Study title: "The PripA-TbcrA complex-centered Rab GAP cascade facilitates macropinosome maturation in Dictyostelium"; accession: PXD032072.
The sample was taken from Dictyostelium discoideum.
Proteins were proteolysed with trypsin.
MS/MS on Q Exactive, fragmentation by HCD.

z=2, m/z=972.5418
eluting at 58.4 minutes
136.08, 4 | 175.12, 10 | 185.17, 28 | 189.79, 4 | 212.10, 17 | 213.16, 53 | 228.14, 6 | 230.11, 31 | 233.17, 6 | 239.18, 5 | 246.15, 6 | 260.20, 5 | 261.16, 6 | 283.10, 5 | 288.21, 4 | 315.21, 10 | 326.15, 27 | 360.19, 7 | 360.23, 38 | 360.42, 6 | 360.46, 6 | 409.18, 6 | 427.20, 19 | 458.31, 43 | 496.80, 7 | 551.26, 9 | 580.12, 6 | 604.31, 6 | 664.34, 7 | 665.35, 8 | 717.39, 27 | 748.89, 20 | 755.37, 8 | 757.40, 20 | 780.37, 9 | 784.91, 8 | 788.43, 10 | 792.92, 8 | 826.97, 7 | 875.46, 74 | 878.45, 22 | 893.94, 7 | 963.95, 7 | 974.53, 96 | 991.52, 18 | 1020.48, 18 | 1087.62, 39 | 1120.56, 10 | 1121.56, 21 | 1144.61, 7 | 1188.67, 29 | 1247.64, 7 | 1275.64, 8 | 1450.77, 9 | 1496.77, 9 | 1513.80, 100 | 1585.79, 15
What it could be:
1. VLFAPNNTIVSAGSDAVIR, 99%
Precursor mass error: +11.0 ppm; Matched intensity: 68%; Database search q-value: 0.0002; Taxon: Dictyostelium discoideum; Measured neutral mass: 1943.069 Da; Order not shown by the fragments: V1-L2, P5-N7, G13-D15, A16-V17
Explained peaks:
136.08, 4 (?) | 175.12, 10 (y1) | 185.17, 28 (a2) | 189.79, 4 (?) | 212.10, 17 (internal PN) | 213.16, 53 (b2) | 228.14, 6 (?) | 230.11, 31 (?) | 233.17, 6 (internal LF-CO) | 239.18, 5 (?) | 246.15, 6 (?) | 260.20, 5 (?) | 261.16, 6 (internal LF) | 283.10, 5 (?) | 288.21, 4 (y2) | 315.21, 10 (?) | 326.15, 27 (internal PNN) | 360.19, 7 (?) | 360.23, 38 (b3) | 360.42, 6 (?) | 360.46, 6 (?) | 409.18, 6 (?) | 427.20, 19 (internal PNNT) | 458.31, 43 (y4) | 496.80, 7 (?) | 551.26, 9 (?) | 580.12, 6 (?) | 604.31, 6 (?) | 664.34, 7 (?) | 665.35, 8 (?) | 717.39, 27 (y7) | 748.89, 20 (y15-NH3^2) | 755.37, 8 (?) | 757.40, 20 (y15^2) | 780.37, 9 (?) | 784.91, 8 (?) | 788.43, 10 (y8) | 792.92, 8 (y16^2) | 826.97, 7 (?) | 875.46, 74 (y9) | 878.45, 22 (?) | 893.94, 7 (?) | 963.95, 7 (?) | 974.53, 96 (y10) | 991.52, 18 (?) | 1020.48, 18 (?) | 1087.62, 39 (y11) | 1120.56, 10 (?) | 1121.56, 21 (?) | 1144.61, 7 (?) | 1188.67, 29 (y12) | 1247.64, 7 (?) | 1275.64, 8 (?) | 1450.77, 9 (?) | 1496.77, 9 (y15-NH3) | 1513.80, 100 (y15) | 1585.79, 15 (?)